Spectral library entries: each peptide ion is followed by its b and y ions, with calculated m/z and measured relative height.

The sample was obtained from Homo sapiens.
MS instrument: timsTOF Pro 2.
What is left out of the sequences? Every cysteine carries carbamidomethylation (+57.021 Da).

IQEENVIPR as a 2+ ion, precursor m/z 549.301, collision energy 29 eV
242.150 (66) <b2>
272.172 (62) <y2>
385.256 (48) <y3>
484.324 (51) <y4>
500.235 (35) <b4>
598.367 (15) <y5>
713.346 (38) <b6>
727.410 (63) <y6>
826.430 (41) <b7>
856.452 (100) <y7>
984.511 (23) <y8>

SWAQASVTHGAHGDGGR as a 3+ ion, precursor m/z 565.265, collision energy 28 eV
274.119 (61) <b2>
289.162 (63) <y3>
432.197 (72) <y9^2+>
461.210 (72) <y5>
482.721 (81) <y10^2+>
532.255 (91) <y11^2+>
544.251 (28) <b5>
575.771 (100) <y12^2+>
598.269 (72) <y6>
611.290 (85) <y13^2+>
675.319 (49) <y14^2+>
710.837 (84) <y15^2+>
726.328 (65) <y8>
964.434 (82) <y10>

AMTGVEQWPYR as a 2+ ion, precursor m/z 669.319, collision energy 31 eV
435.235 (51) <y3>
589.265 (37) <b6>
621.314 (74) <y4>
749.373 (36) <y5>
878.416 (100) <y6>
903.403 (31) <b8>
977.484 (37) <y7>
1034.505 (42) <y8>
1135.553 (24) <y9>

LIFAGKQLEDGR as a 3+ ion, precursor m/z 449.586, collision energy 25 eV
232.140 (53) <y2>
347.167 (43) <y3>
423.227 (59) <y7^2+>
451.738 (69) <y8^2+>
476.210 (99) <y4>
487.257 (57) <y9^2+>
560.791 (100) <y10^2+>
589.294 (58) <y5>
717.353 (73) <y6>
845.448 (50) <y7>
902.469 (43) <y8>
973.506 (37) <y9>
1120.575 (59) <y10>

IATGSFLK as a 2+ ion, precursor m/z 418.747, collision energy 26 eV
260.197 (26) <y2>
407.265 (23) <y3>
494.297 (29) <y4>
551.319 (31) <y5>
577.298 (3) <b6>
652.366 (100) <y6>
723.404 (27) <y7>

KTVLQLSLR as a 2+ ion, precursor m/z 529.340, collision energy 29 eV
488.319 (51) <y4>
616.378 (49) <y5>
729.462 (37) <y6>
828.530 (100) <y7>
929.578 (45) <y8>

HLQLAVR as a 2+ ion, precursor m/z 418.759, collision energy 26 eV
379.209 (64) <b3>
458.309 (36) <y4>
586.367 (41) <y5>
662.398 (54) <b6>
699.451 (100) <y6>

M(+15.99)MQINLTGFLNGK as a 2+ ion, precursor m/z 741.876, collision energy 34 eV
279.083 (48) <b2>
318.177 (99) <y3>
407.142 (48) <b3>
431.261 (100) <y4>
520.226 (50) <b4>
578.330 (46) <y5>
634.269 (50) <b5>
635.351 (76) <y6>
736.399 (62) <y7>
747.353 (17) <b6>
849.483 (50) <y8>
963.526 (93) <y9>
1076.610 (64) <y10>
1204.668 (24) <y11>

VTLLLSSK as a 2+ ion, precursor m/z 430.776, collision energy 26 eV
234.145 (66) <y2>
314.207 (56) <b3>
321.177 (86) <y3>
434.261 (70) <y4>
547.345 (100) <y5>
660.429 (85) <y6>
761.477 (70) <y7>

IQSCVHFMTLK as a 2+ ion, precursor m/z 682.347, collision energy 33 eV
242.150 (79) <b2>
639.353 (74) <y5>
725.340 (64) <b6>
776.412 (100) <y6>
875.481 (32) <y7>
1035.511 (47) <y8>
1104.496 (58) <b9>
1122.543 (58) <y9>
1217.581 (47) <b10>
1250.602 (19) <y10>

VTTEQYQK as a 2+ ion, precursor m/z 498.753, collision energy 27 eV
431.214 (75) <b4>
438.235 (85) <y3>
566.293 (100) <y4>
695.336 (70) <y5>
796.384 (60) <y6>
897.431 (36) <y7>